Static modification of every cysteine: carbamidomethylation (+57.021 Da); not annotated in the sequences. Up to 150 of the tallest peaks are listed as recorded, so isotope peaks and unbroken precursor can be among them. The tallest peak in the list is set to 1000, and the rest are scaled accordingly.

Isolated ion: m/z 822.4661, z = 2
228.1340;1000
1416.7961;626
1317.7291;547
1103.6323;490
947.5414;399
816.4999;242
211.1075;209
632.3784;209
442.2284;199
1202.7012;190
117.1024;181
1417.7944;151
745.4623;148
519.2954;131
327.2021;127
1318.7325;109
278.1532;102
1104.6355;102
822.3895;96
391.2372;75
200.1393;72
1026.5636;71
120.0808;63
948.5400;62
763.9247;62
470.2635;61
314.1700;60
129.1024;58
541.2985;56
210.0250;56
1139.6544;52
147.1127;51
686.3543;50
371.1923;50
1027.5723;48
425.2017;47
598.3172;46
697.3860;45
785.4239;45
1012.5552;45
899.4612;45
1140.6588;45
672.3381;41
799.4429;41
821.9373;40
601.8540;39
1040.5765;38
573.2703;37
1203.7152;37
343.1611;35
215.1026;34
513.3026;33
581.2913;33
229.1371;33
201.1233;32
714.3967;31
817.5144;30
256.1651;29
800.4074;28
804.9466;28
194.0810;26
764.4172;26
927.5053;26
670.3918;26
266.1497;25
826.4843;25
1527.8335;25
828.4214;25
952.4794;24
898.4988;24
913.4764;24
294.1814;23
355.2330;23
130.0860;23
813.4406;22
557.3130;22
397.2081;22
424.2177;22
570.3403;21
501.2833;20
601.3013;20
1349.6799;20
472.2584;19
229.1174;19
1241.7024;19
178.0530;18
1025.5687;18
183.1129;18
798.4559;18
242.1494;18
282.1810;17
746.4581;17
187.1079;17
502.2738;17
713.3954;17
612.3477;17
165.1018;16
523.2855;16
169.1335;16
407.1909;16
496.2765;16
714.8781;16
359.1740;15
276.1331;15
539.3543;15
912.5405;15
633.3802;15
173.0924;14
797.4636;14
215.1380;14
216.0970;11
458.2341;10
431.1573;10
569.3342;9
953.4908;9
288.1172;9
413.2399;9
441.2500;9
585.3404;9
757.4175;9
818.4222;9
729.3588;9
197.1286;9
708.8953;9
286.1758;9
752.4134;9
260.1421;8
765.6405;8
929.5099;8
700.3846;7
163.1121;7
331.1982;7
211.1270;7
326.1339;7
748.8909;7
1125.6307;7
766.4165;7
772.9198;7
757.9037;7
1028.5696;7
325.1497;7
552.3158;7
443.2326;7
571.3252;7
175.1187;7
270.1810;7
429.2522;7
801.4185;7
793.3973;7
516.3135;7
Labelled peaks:
147.1127	y(1) +K
278.1532	y(2) +M
391.2372	y(3) +I
519.2954	y(4) +Q
632.3784	y(5) +L
745.4623	y(6) +I
816.4999	y(7) +A
947.5414	y(8) +M
1103.6323	y(9) +K(fo)
552.3158	y(9)(2+)
1202.7012	y(10) +V
601.8540	y(10)(2+)
1317.7291	y(11) +D
1416.7961	y(12) +V
708.8953	y(12)(2+)
228.1340	b(2) +VQ
327.2021	b(3) +V
442.2284	b(4) +D
541.2985	b(5) +V
697.3860	b(6) +K(fo)
828.4214	b(7) +M
899.4612	b(8) +A
1012.5552	b(9) +I
1125.6307	b(10) +L
129.1024	y(1)-H2O
130.0860	y(1)-NH3
260.1421	y(2)-H2O
501.2833	y(4)-H2O
502.2738	y(4)-NH3
700.3846	y(12)-NH3(2+)
1527.8335	y(13)-NH3
763.9247	y(13)-H2O(2+)
764.4172	y(13)-NH3(2+)
211.1075	b(2)-NH3
424.2177	b(4)-H2O
425.2017	b(4)-NH3
523.2855	b(5)-H2O
200.1393	a(2)
513.3026	a(5)
187.1079	VD-CO internal
215.1026	VD internal
242.1494	LQ internal
256.1651	VK(fo) internal
314.1700	VDV internal
343.1611	QVD internal
355.2330	ILQ internal
359.1740	K(fo)MA internal
371.1923	DVK(fo) internal
429.2522	MAIL internal
470.2635	VDVK(fo) internal
472.2584	K(fo)MAI internal
229.1371	b(2)+i
443.2326	b(4)+i
633.3802	y(5)+i
948.5400	y(8)+i
1104.6355	y(9)+i
1318.7325	y(11)+i
1417.7944	y(12)+i
Likeliest peptide: VQVDVK(fo)MAILQIMK - high, 90%
Modifications: formylation on K6
Theoretical neutral mass: 1642.9150 Da
Precursor error: +1.6 ppm
Explained intensity: 75%
Protein match: Transcription intermediary factor 1-beta (TRIM28, Q13263)
Protein's organism: Homo sapiens
Precursor neutral mass: 1642.918 Da

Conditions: Species of origin: Homo sapiens. The sample: strain: HEK293T; material: cells; genotype: FLAG-KAP1 overexpression. Proteins were digested with trypsin. Peptides were fragmented with HCD and the spectra were recorded on Q Exactive.